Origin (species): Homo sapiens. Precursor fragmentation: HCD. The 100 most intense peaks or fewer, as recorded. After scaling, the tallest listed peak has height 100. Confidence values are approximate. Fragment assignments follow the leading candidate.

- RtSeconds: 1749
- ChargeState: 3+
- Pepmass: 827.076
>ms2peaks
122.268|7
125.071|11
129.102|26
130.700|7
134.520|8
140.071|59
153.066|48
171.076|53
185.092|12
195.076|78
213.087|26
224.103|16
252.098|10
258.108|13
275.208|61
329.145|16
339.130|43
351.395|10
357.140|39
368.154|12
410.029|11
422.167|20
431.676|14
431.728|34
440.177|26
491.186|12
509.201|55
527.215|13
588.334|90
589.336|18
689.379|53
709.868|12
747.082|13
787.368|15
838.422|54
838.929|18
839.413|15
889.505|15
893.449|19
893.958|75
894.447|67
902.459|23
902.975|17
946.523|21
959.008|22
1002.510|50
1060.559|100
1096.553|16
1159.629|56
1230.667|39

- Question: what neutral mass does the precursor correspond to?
  2478.206 Da, the result of (m/z minus 1.00728) times 3.

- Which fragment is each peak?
  y(1)-H2O 129.102, b(2)-H2O 213.087, internal AAD 258.108, y(2) 275.208, b(4)-H2O 357.140, y(5) 588.334, y(5) isotope 589.336, y(6) 689.379, y(14)++ 709.868, y(17)++ 838.422, y(17)++ isotope 838.929, y(8) 889.505, y(18)-H2O++ 893.449, y(18)-NH3++ 893.958, y(18)++ 902.459, y(9) 946.523, y(19)++ 959.008, y(20)++ 1002.510, y(10) 1060.559, y(22)++ 1096.553, y(11) 1159.629, y(12) 1230.667

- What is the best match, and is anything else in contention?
  1. ETGSTSIQAADSTAVNGSITPTDKK [99%]

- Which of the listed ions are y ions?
  y2, y5, y6, y8, y9, y10, y11, y12, y14, y17, y18, y19, y20 and y22.

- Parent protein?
  Cytokine-like nuclear factor N-PAC (GLYR1, Q49A26), residues 245 to 269.